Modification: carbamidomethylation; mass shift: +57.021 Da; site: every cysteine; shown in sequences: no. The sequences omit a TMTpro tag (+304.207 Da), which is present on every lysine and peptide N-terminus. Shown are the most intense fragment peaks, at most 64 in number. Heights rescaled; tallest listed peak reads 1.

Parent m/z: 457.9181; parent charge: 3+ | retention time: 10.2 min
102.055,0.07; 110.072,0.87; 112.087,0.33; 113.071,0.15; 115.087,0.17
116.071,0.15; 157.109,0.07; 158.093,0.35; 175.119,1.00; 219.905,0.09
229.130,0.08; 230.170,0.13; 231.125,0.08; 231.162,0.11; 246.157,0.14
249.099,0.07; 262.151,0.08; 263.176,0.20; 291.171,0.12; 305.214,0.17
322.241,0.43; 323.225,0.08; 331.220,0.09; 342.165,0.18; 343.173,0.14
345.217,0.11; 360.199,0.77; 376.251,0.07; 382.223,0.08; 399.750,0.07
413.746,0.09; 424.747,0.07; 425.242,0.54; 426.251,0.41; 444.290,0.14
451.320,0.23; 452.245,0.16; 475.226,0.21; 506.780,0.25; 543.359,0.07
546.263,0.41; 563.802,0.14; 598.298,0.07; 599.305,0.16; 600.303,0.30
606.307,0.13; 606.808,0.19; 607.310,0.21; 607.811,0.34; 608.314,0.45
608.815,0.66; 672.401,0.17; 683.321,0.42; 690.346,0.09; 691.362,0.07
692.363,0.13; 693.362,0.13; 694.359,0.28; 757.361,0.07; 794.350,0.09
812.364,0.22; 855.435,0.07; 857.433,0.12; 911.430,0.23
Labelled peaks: E immonium 102.055, H immonium 110.072, R-NH3 immonium 112.087, y1-H2O 157.109, y1-NH3 158.093, y1 175.119, y2-NH3 229.130, b1^2 231.162, y2 246.157, tag ion 305.214, y6^2 342.165, y3-NH3 343.173, b3^2 345.217, y3 360.199, b4^2 413.746, p-NH3^3 452.245, y4 475.226, b6^2 506.780, b2-NH3 543.359, y5 546.263, b7^2 563.802, b3-NH3 672.401, y6 683.321, y7-H2O 794.350, y7 812.364, y8 911.430
Proposed sequence: RVEHADNAR, probability 0.99
Chemical formula: C50[13C]7H95N19[15N]2O18
Calculated mass: 1370.7339 Da
Precursor error: -1.1 ppm
Backbone bonds with an ion: 8 of 8
Measured neutral mass: 1370.732 Da
Stretches of unproven order: none

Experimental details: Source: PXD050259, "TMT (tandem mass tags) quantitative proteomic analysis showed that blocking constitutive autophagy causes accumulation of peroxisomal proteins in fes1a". The sample is from Arabidopsis thaliana. The sample: material: seedlings; medium: MS solid medium. For digestion, trypsin was used. Tandem mass spectra were obtained on Q Exactive HF by means of HCD fragmentation.